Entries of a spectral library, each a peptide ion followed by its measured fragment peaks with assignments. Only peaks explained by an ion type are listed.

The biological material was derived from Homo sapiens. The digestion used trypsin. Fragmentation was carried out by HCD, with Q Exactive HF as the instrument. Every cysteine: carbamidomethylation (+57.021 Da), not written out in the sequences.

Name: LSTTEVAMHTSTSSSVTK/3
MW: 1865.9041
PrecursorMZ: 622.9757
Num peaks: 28
129.102 56 y1-H2O+
130.086 39 y1-NH3+
147.113 42 y1+
173.128 55 a2+
183.113 9 b2-H2O+
201.123 57 b2+
230.150 22 y2-H2O+
248.161 56 y2+
508.754 22 y10-H2O++
517.759 33 y10++
583.282 18 y11++
618.803 35 y12++
668.333 42 y13++
709.371 11 y7+
723.852 30 y14-H2O++
732.849 20 y14++
733.354 21 y14++ isotope
774.379 21 y15-H2O++
783.377 48 y15++
796.404 55 y8+
833.905 22 y16++
834.400 27 y16++ isotope
877.411 44 y17++
879.440 9 y9-H2O+
897.450 100 y9+
1034.513 65 y10+
1165.553 39 y11+
1236.583 31 y12+
Conf.: almost certain

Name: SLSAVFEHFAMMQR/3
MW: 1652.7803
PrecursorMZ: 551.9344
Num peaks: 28
120.081 38 Imm-F
131.081 5 internal SA-CO
143.118 2 internal AV-CO
159.076 7 internal SA
171.112 2 internal AV
173.128 100 a2+
175.118 9 y1+
201.123 18 b2+
219.148 11 internal VF-CO
247.144 4 internal VF
258.145 11 internal SAV
270.145 2 b3-H2O+
285.134 2 internal HF
392.182 2 y6++
414.177 6 internal FEH
434.214 5 y3+
460.715 14 y7++
516.230 3 y8-H2O++
565.258 6 y4+
598.767 7 y9++
636.297 21 y5+
648.304 8 y10++
683.821 2 y11++
727.339 9 y12++
783.362 28 y6+
920.426 20 y7+
1049.463 12 y8+
1196.537 11 y9+
Conf.: almost certain

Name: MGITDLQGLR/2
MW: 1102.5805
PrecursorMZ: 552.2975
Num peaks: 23
84.044 7 Imm-Q-NH3
86.096 100 Imm-L/I
101.071 2 Imm-Q
104.053 26 Imm-M
143.118 6 internal GI-CO
161.073 4 a2+
171.113 4 internal GI
175.119 10 y1+
187.143 2 internal IT-CO
189.069 20 b2+
215.138 4 internal IT
217.081 2 internal TD
254.150 10 internal GIT-H2O
272.160 2 internal GIT
274.158 1 a3+
302.152 6 b3+
345.225 7 y3+
473.282 9 y4+
586.368 24 y5+
701.394 21 y6+
802.442 56 y7+
915.519 6 y8+
972.547 27 y9+
Conf.: almost certain